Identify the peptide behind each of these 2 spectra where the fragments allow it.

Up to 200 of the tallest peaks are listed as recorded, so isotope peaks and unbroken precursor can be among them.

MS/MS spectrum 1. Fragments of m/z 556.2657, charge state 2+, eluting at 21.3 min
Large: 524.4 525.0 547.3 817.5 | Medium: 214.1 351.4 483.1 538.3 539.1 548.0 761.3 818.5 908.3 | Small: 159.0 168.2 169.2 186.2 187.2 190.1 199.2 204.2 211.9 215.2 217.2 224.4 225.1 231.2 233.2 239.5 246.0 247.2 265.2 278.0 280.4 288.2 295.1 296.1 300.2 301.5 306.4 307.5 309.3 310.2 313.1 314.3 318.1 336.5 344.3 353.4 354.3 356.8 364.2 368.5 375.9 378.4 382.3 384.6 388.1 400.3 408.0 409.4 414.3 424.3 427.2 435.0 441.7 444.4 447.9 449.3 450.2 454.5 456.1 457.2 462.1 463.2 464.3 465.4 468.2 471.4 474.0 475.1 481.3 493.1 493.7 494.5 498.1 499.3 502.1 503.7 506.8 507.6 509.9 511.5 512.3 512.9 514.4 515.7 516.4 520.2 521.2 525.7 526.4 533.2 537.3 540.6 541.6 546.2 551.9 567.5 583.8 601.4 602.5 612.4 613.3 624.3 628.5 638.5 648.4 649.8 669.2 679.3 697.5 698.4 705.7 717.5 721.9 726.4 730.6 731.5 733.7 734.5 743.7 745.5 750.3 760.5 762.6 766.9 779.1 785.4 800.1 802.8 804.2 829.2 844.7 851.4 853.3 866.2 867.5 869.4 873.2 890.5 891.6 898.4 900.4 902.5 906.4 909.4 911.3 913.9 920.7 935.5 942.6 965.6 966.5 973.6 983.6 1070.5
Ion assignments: 186.2 y2-H2O, 187.2 y2-NH3, 204.2 y2, 295.1 b2, 351.4 y3, 364.2 b3-H2O, 382.3 b3, 464.3 y4, 465.4 y4 M+1, 547.3 precursor-H2O 2+, 601.4 y5, 602.5 y5 M+1, 648.4 b5, 730.6 y6, 731.5 y6 M+1, 761.3 b6, 817.5 y7, 818.5 y7 M+1, 908.3 b7, 909.4 b7 M+1, 965.6 b8, 966.5 b8 M+1
Peptide call: FM[Oxidation]SEHLFGK
Probability: 0.99

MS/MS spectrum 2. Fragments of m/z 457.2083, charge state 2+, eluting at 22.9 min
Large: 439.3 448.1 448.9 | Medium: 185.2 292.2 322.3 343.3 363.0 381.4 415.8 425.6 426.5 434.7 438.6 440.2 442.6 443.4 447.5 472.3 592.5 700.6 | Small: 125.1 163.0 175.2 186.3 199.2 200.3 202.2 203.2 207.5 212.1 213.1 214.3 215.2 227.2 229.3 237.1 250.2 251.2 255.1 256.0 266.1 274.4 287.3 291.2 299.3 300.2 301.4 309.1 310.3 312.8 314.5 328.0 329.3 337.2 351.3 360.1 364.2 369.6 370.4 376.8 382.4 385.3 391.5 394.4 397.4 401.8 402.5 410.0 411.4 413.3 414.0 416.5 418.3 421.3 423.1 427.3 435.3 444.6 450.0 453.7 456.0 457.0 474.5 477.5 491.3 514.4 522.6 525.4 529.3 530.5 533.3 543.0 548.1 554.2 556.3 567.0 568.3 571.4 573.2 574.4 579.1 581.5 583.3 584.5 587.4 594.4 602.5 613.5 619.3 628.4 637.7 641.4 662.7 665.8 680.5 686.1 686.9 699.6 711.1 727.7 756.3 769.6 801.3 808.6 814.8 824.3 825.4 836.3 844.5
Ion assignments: none
Peptide call: no confident match

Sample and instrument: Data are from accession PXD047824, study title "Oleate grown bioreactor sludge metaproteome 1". Shotgun metaproteomics and 16S rRNA gene sequencing were used to identify pathways and key microorganisms in anaerobic conversion of long-chain fatty acids by bioreactor sludge communities. Communities degrading saturated (stearate) and unsaturated (oleate) fatty acids were compared; this dataset holds gel fractions of the oleate-grown sludge. Digestion protease: trypsin. Which fragmentation method? CID. Fragments were measured at unit resolution, so match them within 0.5 m/z.